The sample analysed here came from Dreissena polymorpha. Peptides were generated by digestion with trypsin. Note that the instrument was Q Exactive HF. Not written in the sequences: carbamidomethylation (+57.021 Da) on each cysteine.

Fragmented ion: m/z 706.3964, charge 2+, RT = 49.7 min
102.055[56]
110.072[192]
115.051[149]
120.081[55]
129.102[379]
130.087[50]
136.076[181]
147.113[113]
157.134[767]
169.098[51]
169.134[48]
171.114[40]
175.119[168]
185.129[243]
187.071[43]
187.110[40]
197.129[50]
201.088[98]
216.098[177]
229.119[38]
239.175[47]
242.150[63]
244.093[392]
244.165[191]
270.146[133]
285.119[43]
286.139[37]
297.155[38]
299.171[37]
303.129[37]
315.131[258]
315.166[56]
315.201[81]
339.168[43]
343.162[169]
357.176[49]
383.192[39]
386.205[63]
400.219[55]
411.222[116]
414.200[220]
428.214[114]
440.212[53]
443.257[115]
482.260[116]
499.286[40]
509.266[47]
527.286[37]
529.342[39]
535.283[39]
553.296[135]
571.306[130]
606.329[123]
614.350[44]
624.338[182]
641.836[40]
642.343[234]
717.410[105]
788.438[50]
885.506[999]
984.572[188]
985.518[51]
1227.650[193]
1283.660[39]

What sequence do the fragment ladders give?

Precursor m/z 706.3964, charge 2+, neutral mass 1410.778 Da.

y ions in order from the C-terminus, measured from water plus a proton (19.018):
y1 147.113: +128.095 = K
y2 244.165: +97.052 = P
y3 315.201: +71.036 = A
y5 529.342: +214.141 = a gap that fits L/I + T (order open)
y7 717.410: +188.068 = a gap that fits G + M, or S + T (order open)
y8 788.438: +71.028 = A
y9 885.506: +97.068 = P
y10 984.572: +99.066 = V
y ion 1227.650: +243.078 = a gap that fits D + Q, or E + N (order open)
Spacing between the final y ion and MH+: 184.14 = a gap that fits A + L/I (order open)

Reading the b ions from the N-terminus, with a proton (1.007) as the start:
b2 185.129: +184.122 = a gap that fits A + L/I (order open)
b3 242.150: +57.021 = G
b4 299.171: +57.021 = G
b5 428.214: +129.043 = E
b6 527.286: +99.072 = V
b7 624.338: +97.052 = P

Putting the steps together: {184.122}GGEVPA{188.068}{214.141}APK. This is not a full sequence.

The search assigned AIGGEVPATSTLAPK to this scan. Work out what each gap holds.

The gap of 184.122 is AI, calculated 184.121.
The gap of 188.068 is TS, calculated 188.080.
The gap of 214.141 is TL, calculated 214.132.
Peptide mass: 1410.772 Da (calculated).

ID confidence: 99%
Explained peaks: 885.51 [y9], 157.13 [a2], 244.09 [GGE internal], 129.10 [y1-H2O], 185.13 [b2], 1227.65 [y13], 244.17 [y2], 984.57 [y10], 624.34 [b7], 343.16 [GGEV internal], 115.05 [GG internal], 270.15 [PAT internal], 571.31 [PATSTL internal], 606.33 [b7-H2O], 443.26 [y9^2+], 428.21 [b5], 147.11 [y1], 717.41 [y7], 315.20 [y3], 242.15 [b3], 102.06 [Imm-E], 400.22 [a5], 169.10 [PA internal], 788.44 [y8], 130.09 [y1-NH3], 197.13 [VP internal], 357.18 [IGGE internal], 169.13 [VP-CO internal], 509.27 [b6-H2O], 187.07 [GE internal], 171.11 [IG internal], 499.29 [a6], 529.34 [y5], 383.19 [GEVP internal], 229.12 [EV internal], 286.14 [GEV internal], 299.17 [b4], 527.29 [b6]